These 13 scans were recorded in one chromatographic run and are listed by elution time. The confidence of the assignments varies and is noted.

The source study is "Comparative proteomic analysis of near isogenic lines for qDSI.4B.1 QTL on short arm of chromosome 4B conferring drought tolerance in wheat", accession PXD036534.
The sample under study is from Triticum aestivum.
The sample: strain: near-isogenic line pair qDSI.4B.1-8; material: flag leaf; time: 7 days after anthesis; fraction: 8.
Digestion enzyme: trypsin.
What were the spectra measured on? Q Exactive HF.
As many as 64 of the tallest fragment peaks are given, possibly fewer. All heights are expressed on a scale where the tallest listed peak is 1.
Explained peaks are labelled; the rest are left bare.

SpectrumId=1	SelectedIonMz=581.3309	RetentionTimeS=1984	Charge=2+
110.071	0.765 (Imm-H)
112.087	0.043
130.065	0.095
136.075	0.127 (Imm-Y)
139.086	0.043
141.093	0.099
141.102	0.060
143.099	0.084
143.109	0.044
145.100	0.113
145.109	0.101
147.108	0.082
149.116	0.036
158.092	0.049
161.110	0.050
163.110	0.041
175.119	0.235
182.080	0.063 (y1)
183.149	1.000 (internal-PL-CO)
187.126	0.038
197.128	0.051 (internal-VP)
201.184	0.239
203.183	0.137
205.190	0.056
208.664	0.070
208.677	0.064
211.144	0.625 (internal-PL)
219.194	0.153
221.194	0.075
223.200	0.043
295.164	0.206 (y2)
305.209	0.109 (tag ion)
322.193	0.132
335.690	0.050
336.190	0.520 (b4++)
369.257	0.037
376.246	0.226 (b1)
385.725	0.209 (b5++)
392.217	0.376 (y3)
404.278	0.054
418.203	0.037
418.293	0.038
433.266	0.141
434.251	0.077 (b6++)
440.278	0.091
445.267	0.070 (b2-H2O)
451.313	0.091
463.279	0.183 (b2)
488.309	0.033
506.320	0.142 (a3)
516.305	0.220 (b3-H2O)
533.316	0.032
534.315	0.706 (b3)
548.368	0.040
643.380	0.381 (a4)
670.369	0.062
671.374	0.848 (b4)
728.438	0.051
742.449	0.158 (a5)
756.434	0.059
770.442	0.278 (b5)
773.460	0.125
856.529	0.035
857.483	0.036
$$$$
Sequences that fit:
- (itraq8)-ASAHVPLY	99%
Modified residues: an iTRAQ 8-plex tag on the N-terminus
Explained intensity: 70%
Observed mass: 1160.647 Da

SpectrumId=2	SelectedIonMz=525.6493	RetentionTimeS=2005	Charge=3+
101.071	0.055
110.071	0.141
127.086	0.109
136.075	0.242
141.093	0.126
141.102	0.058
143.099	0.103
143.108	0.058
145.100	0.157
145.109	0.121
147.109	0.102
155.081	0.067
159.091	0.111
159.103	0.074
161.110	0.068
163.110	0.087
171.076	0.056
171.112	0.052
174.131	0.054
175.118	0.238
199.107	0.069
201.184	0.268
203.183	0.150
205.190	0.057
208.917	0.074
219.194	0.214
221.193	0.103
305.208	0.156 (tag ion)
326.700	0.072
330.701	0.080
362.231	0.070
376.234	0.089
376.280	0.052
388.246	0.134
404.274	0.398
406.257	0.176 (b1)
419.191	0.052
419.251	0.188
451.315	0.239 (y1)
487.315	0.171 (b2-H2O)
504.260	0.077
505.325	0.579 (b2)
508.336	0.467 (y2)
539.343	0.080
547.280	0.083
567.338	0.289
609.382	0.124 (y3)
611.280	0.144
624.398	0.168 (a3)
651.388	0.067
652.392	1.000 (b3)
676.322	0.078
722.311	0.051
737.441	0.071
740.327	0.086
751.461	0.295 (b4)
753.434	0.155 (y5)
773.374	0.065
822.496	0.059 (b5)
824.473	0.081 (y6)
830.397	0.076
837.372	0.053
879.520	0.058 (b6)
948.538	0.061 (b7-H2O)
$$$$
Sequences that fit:
- (itraq8)-TVFVAGSTGK(itraq8)	99%
Modified residues: an iTRAQ 8-plex tag on the N-terminus and an iTRAQ 8-plex tag on K10
Explained intensity: 41%
Observed mass: 1573.926 Da

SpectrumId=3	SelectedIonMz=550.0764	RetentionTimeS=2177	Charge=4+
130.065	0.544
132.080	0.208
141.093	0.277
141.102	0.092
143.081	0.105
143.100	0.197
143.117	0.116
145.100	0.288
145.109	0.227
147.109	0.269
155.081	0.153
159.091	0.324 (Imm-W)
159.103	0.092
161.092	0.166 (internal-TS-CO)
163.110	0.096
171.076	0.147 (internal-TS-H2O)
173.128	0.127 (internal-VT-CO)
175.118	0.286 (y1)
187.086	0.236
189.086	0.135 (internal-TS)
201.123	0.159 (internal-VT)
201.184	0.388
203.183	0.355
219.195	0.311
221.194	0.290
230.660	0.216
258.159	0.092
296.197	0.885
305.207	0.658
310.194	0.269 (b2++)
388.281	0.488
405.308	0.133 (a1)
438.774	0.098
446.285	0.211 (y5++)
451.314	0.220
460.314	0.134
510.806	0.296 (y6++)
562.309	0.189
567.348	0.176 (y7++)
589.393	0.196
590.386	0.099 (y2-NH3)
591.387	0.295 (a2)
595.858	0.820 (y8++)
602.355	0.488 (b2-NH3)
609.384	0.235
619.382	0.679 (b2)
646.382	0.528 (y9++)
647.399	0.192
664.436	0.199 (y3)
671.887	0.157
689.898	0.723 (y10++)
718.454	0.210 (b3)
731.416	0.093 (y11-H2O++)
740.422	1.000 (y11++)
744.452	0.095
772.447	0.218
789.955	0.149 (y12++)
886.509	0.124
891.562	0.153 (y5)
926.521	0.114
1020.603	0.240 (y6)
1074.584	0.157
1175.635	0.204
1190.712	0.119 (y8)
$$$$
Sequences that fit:
- K(itraq8)WVTSTGIENIGK(itraq8)R	99%
Modified residues: an iTRAQ 8-plex tag on K1 and an iTRAQ 8-plex tag on K13
Explained intensity: 48%
Observed mass: 2196.276 Da

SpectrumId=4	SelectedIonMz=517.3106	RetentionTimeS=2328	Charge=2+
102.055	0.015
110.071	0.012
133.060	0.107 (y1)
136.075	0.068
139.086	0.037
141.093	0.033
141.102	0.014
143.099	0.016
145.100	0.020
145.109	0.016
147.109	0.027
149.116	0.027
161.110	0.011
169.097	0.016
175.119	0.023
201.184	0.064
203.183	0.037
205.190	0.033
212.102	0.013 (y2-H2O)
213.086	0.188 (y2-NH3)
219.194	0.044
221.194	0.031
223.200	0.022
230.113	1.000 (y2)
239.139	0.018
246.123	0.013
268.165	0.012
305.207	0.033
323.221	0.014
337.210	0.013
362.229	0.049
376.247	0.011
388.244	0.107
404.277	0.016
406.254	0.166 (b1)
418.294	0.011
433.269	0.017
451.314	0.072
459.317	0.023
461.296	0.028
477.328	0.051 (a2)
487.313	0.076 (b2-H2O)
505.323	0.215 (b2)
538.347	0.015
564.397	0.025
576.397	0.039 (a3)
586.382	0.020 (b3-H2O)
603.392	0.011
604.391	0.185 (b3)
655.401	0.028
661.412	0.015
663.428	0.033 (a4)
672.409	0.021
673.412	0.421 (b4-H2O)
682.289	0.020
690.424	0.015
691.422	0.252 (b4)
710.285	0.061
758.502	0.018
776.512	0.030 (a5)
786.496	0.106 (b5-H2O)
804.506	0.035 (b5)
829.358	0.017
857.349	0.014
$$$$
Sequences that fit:
- (itraq8)-TVVSIPN	99%
Modified residues: an iTRAQ 8-plex tag on the N-terminus
Explained intensity: 70%
Observed mass: 1032.607 Da

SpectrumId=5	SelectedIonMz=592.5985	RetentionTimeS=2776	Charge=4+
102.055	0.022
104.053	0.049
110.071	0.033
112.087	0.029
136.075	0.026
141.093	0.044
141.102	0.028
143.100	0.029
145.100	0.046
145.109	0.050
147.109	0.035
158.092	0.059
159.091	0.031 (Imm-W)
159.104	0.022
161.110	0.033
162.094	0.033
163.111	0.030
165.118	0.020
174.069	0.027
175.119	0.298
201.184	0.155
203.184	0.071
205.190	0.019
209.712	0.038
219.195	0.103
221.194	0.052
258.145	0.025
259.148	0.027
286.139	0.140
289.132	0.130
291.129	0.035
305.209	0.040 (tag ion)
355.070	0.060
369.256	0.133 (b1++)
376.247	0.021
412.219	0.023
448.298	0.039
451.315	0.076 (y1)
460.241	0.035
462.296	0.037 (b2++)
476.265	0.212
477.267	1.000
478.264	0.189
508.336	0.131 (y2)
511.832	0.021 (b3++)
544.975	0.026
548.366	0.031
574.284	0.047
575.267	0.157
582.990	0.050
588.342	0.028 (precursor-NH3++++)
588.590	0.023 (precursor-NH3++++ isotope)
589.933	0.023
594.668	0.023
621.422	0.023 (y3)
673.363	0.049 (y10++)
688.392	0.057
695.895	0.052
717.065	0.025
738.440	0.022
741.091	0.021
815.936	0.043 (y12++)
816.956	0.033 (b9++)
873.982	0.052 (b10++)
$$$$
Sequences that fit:
- (itraq8)-K(itraq8)WVTSTGIENIGK(itraq8), carrying a sodium ion in place of a proton (+21.982 Da) at an undetermined site	40%
- something else	60%
Observed mass: 2366.365 Da

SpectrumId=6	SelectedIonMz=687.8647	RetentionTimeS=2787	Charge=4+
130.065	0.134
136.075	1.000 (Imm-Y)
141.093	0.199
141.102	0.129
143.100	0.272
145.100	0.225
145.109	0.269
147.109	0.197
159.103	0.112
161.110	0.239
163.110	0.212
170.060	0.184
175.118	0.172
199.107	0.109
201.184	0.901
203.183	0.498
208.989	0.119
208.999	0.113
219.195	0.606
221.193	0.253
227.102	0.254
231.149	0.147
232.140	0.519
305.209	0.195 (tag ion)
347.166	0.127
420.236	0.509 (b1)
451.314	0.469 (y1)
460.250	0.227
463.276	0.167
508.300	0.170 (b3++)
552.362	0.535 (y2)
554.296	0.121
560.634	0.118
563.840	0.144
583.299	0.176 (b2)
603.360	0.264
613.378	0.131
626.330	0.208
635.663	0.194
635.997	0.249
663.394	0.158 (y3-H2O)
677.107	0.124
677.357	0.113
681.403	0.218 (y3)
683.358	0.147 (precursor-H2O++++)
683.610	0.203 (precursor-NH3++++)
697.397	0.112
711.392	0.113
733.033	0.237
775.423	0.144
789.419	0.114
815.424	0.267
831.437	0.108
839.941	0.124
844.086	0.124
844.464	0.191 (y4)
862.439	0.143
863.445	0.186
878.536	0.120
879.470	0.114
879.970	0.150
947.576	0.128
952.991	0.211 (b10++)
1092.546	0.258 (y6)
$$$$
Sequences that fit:
- (itraq8)-DYK(itraq8)LTYYTPEYETK(itraq8) plus a sodium ion in place of a proton (+21.982 Da), site not determined	90%
Observed mass: 2747.430 Da

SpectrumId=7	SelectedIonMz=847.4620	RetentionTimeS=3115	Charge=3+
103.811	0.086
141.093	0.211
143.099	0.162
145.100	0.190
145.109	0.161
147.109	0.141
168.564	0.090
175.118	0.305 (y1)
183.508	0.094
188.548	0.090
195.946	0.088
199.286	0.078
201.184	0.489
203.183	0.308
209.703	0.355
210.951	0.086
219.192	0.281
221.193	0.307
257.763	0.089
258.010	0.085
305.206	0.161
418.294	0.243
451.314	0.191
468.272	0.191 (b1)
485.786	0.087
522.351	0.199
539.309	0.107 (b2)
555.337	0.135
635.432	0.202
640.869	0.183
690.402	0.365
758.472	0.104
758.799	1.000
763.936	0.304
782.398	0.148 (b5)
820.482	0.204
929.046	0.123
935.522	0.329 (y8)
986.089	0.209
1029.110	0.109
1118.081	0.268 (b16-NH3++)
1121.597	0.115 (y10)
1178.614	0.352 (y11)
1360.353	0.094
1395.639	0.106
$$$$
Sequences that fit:
- (itraq8)-YAGGEFK(itraq8)GADGTNYIVLR at M+1	90%
Modified residues: an iTRAQ 8-plex tag on the N-terminus and an iTRAQ 8-plex tag on K7
Explained intensity: 20%
Observed mass: 2539.364 Da (M+1 peak)

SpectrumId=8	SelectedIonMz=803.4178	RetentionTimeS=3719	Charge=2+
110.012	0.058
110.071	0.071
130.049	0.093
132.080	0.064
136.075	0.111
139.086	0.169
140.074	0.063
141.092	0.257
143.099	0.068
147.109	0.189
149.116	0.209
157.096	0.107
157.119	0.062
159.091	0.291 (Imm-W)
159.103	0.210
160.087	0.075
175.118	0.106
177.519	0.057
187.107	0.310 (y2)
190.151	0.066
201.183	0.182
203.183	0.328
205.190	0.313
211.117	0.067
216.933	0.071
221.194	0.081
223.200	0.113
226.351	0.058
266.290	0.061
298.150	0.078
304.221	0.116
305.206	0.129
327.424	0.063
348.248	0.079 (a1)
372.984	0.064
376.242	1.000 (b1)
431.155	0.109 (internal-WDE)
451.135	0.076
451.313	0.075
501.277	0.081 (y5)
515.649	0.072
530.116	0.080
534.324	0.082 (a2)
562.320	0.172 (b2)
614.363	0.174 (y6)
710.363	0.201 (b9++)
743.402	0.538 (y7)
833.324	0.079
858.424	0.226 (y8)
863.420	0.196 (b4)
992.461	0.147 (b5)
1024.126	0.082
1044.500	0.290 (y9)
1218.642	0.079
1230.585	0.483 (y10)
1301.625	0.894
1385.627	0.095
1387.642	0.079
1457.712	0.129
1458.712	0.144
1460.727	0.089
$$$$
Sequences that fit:
- (itraq8)-AWWDEISARPA	99%
Modified residues: an iTRAQ 8-plex tag on the N-terminus
Explained intensity: 43%
Observed mass: 1604.821 Da

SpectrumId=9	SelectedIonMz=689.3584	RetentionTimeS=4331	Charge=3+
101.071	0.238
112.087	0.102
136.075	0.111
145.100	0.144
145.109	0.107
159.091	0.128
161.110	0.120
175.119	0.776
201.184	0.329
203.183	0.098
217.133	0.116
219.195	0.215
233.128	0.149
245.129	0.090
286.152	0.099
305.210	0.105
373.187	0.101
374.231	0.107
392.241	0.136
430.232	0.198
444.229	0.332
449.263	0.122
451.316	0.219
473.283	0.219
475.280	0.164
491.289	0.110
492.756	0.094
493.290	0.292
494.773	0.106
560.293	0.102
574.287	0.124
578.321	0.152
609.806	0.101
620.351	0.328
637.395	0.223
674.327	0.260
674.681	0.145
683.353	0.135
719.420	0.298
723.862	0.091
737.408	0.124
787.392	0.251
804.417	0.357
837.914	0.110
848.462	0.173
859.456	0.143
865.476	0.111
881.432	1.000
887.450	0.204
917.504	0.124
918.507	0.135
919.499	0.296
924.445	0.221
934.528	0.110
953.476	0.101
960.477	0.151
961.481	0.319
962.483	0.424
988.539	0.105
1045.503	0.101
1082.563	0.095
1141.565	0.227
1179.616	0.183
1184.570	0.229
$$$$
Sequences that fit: no peptide assigned
Observed mass: 2065.053 Da

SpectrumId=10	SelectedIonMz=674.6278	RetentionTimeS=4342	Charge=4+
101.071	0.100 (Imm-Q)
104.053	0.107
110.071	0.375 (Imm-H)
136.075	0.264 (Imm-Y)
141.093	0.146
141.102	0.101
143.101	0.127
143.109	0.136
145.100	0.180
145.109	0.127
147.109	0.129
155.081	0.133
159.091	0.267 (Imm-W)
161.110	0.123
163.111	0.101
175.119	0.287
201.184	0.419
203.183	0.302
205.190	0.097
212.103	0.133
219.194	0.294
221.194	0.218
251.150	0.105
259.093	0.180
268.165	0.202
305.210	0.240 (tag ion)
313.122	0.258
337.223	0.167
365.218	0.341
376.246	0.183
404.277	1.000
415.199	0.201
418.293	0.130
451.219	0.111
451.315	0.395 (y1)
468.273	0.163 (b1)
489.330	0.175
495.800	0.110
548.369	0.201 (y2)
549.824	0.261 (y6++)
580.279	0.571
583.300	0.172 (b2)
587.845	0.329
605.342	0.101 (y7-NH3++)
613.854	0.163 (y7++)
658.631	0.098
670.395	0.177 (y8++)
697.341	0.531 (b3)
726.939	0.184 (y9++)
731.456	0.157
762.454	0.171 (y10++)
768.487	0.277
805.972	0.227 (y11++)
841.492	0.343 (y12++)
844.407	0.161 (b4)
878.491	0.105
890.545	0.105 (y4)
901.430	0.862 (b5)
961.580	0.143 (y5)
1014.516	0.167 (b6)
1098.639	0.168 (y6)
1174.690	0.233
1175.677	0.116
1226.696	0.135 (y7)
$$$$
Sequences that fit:
- (itraq8)-YN(deam)NFGIASALIQHAWRPK(itraq8)	90%
- (itraq8)-YNN(deam)FGIASALIQHAWRPK(itraq8)	5%
Modified residues: an iTRAQ 8-plex tag on the N-terminus, deamidation on N2 and an iTRAQ 8-plex tag on K18
Explained intensity: 43%
Observed mass: 2694.482 Da

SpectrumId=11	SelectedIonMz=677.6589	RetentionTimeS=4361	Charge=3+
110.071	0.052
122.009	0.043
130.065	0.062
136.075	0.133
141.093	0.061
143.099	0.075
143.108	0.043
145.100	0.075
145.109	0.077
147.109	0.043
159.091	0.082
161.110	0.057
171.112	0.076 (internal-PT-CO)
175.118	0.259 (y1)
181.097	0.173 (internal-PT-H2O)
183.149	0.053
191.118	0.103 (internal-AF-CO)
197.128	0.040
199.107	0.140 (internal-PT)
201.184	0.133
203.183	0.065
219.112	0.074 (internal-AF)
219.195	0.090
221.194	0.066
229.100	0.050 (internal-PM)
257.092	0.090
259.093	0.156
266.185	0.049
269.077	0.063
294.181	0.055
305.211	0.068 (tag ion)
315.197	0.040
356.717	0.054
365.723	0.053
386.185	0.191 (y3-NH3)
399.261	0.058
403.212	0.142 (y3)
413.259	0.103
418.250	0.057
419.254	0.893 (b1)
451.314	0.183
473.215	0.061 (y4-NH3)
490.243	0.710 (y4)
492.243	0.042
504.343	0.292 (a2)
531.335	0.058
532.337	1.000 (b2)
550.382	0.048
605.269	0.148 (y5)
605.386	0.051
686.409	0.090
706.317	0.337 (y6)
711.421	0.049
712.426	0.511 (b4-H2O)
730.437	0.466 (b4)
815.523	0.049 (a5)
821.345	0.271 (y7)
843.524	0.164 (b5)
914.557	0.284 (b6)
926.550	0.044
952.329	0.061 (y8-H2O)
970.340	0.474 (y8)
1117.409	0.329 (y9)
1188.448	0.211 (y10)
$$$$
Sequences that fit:
- (itraq8)-NIPTIAFC(mmts)DTDSPMR	99%
Modified residues: an iTRAQ 8-plex tag on the N-terminus and methylthio (MMTS) blocking on C8
Explained intensity: 74%
Observed mass: 2029.955 Da

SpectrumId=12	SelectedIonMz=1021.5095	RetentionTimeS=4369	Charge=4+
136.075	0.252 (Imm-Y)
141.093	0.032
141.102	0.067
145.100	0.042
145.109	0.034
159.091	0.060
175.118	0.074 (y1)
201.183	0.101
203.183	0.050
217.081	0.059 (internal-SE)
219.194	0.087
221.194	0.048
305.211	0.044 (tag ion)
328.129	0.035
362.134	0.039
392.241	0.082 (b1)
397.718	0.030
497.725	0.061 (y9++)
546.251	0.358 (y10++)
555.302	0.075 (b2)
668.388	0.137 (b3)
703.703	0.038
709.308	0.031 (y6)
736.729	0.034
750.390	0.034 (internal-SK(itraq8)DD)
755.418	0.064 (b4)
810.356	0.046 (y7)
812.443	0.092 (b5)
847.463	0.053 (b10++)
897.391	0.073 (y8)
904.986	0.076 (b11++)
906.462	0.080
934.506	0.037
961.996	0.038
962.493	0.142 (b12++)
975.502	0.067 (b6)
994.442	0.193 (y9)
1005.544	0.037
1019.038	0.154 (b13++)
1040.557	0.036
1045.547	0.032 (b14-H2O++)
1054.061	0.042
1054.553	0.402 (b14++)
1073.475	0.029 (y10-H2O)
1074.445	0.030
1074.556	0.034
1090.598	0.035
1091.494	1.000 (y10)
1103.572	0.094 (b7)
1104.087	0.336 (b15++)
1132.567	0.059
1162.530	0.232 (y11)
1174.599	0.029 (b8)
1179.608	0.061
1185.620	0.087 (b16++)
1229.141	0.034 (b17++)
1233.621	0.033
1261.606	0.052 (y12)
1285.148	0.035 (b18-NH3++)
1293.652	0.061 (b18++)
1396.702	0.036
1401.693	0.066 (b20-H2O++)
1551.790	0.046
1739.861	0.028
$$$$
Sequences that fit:
- (itraq8)-SYISGYQASK(itraq8)DDLAVYSEFSVAPPSTC(mmts)TNVAR at M+2	99%
Modified residues: an iTRAQ 8-plex tag on the N-terminus, an iTRAQ 8-plex tag on K10 and methylthio (MMTS) blocking on C27
Explained intensity: 78%
Observed mass: 4082.009 Da (M+2 peak)

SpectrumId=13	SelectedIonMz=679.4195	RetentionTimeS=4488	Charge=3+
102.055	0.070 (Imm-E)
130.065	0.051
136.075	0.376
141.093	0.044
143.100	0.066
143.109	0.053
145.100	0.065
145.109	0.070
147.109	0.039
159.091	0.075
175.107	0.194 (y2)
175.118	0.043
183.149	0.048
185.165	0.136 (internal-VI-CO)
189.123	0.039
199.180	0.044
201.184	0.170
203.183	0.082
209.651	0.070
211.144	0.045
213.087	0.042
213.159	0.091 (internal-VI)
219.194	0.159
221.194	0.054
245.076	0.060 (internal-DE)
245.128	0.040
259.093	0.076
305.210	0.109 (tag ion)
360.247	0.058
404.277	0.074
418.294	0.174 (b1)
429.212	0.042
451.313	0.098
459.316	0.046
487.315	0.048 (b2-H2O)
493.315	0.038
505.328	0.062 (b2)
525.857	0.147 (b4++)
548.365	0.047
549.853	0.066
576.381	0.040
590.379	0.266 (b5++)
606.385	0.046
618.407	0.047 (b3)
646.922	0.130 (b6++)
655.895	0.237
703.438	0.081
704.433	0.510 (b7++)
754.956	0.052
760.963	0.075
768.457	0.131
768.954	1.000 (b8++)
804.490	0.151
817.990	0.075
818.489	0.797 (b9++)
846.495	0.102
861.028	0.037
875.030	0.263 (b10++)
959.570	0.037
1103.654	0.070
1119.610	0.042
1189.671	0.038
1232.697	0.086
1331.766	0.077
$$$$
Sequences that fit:
- (itraq8)-LSLK(itraq8)EIDEVILVG	99%
Modified residues: an iTRAQ 8-plex tag on the N-terminus and an iTRAQ 8-plex tag on K4
Explained intensity: 53%
Observed mass: 2035.237 Da